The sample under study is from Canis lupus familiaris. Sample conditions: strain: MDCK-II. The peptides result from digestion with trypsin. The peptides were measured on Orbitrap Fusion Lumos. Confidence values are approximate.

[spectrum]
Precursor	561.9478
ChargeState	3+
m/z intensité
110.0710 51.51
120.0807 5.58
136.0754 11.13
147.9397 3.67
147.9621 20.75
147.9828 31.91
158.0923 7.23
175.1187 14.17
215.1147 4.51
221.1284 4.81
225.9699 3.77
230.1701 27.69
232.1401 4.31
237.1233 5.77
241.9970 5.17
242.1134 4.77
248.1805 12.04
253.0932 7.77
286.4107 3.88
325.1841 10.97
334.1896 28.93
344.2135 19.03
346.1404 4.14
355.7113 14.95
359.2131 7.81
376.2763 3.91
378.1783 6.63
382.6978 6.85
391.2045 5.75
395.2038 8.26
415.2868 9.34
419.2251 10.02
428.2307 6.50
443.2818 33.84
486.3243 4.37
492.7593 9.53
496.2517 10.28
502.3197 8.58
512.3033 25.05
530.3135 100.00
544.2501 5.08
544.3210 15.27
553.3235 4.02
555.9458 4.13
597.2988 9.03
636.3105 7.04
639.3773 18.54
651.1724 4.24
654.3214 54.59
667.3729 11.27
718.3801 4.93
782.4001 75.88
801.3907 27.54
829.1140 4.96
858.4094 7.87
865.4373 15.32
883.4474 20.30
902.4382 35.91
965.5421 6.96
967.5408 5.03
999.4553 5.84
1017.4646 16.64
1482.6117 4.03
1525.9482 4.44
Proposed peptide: [+229.1629]-NVSHDTFGTTYGR
Probability correct: 0.99
Alternative assignments: nothing close
Modified residues: a TMT 6/10/11-plex tag on the N-terminus
Monoisotopic mass: 1682.8215 Da
Cleavages seen: 12 of 12
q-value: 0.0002
Order not fixed by the main ion series: none
Annotated peaks:
imm. H 110.0710
imm. F 120.0807
imm. Y 136.0754
y1-NH3 158.0923
y1 175.1187
y2-NH3 215.1147
cleaved tag 230.1701
y2 232.1401
int HD 253.0932
b4-H2O 2+ 325.1841
b4 2+ 334.1896
b1 344.2135
y3-NH3 378.1783
b5-H2O 2+ 382.6978
y3 395.2038
a2 415.2868
b2 443.2818
y4 496.2517
a3 502.3197
b3-H2O 512.3033
b3 530.3135
precursor-H2O 3+ 555.9458
y5 597.2988
y6-H2O 636.3105
a4 639.3773
y6 654.3214
b4 667.3729
b5 782.4001
y7 801.3907
b6-H2O 865.4373
b6 883.4474
y8 902.4382
y9-H2O 999.4553
y9 1017.4646